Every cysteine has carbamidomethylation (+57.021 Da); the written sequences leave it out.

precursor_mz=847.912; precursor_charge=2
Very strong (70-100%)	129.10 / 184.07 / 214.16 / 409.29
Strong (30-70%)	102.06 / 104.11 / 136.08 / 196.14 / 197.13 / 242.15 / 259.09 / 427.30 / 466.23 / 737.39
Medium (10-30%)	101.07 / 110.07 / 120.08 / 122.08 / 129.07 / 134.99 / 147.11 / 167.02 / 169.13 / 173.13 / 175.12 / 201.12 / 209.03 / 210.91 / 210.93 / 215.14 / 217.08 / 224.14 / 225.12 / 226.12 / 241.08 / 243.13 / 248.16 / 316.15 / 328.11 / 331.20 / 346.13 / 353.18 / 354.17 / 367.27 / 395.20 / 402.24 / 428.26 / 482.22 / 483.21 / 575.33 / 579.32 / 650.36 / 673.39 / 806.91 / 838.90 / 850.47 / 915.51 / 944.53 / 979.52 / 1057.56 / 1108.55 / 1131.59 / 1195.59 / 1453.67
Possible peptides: {"QIEESEEISAIAM(+15.99)TK": "very strong, 99%"}
Mods: oxidation on M13
Calculated monoisotopic mass: 1693.8080 Da
Intensity explained: 48%
Cleavages seen: 12 of 14
Neutral mass: 1693.809 Da
Residues whose order the peaks leave open: Q1-I2
Peak identities: 101.07 a1, 102.06 Imm-E, 129.10 y1-H2O, 147.11 y1, 214.16 a2, 224.14 b2-H2O, 225.12 b2-NH3, 242.15 b2, 248.16 y2, 328.11 internal-EES-H2O, 331.20 y3-CH4SO, 346.13 internal-EES, 353.18 b3-H2O, 354.17 b3-NH3, 395.20 y3, 402.24 y4-CH4SO, 466.23 y4, 482.22 b4-H2O, 483.21 b4-NH3, 579.32 y5, 650.36 y6, 673.39 y7-CH4SO, 737.39 y7, 838.90 p-H2O++, 850.47 y8, 915.51 y9-CH4SO, 979.52 y9, 1108.55 y10, 1131.59 y11-CH4SO, 1195.59 y11, 1453.67 y13

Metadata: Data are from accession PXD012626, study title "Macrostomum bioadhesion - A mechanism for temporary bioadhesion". Source organism: Macrostomum lignano. Peptides were produced with trypsin as the protease. Data were collected with HCD fragmentation on Q Exactive.